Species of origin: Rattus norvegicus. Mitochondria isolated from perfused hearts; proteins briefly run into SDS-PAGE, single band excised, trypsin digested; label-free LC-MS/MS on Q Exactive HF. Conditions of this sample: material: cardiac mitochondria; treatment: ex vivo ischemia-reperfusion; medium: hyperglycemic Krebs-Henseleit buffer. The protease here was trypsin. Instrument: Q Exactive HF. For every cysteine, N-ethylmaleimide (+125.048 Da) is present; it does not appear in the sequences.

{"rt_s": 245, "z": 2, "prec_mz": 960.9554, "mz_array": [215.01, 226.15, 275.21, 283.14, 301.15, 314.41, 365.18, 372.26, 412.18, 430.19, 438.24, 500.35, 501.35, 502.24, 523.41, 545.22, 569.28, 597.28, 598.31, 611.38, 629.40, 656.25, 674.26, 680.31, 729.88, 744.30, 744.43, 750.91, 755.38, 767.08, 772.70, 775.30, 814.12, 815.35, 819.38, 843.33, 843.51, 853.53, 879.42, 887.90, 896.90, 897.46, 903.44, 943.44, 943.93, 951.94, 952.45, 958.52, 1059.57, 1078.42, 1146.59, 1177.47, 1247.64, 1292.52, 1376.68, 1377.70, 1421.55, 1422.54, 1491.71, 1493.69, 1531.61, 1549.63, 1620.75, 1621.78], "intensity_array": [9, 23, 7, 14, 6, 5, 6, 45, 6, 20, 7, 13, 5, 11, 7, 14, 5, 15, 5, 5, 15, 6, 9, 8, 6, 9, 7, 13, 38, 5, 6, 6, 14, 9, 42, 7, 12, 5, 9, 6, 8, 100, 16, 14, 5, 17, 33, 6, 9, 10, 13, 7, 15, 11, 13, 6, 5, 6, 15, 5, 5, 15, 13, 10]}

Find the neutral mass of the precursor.
1919.896 Da, the result of (m/z minus 1.00728) times 2.

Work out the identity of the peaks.
- y2, 275.21
- y3, 372.26
- y4, 500.35
- y5, 629.40
- y6, 744.43
- y7, 843.51
- y8, 958.52
- y9, 1059.57
- y10, 1146.59
- y11, 1247.64
- y12, 1376.68
- y13, 1491.71
- y14, 1620.75
- y16 2+, 903.44
- b3, 301.15
- b4, 430.19
- b5, 545.22
- b6, 674.26
- b7, 775.30
- b10, 1078.42
- b11, 1177.47
- b12, 1292.52
- b13, 1421.55
- b14, 1549.63
- b16 2+, 887.90
- y5-H2O, 611.38
- b3-H2O, 283.14
- b4-H2O, 412.18
- b6-H2O, 656.25
- b14-H2O, 1531.61
- b15-NH3 2+, 815.35
- precursor-H2O 2+, 951.94
- precursor-NH3 2+, 952.45
- int KP, 226.15

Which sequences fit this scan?
DGKEDETSTDVDEKPKK (0.99)

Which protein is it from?
Monocarboxylate transporter 1 (Slc16a1, P53987), residues 453 to 469.

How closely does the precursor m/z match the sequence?
Compared with the calculated m/z (960.9553), the error amounts to +0.1 ppm.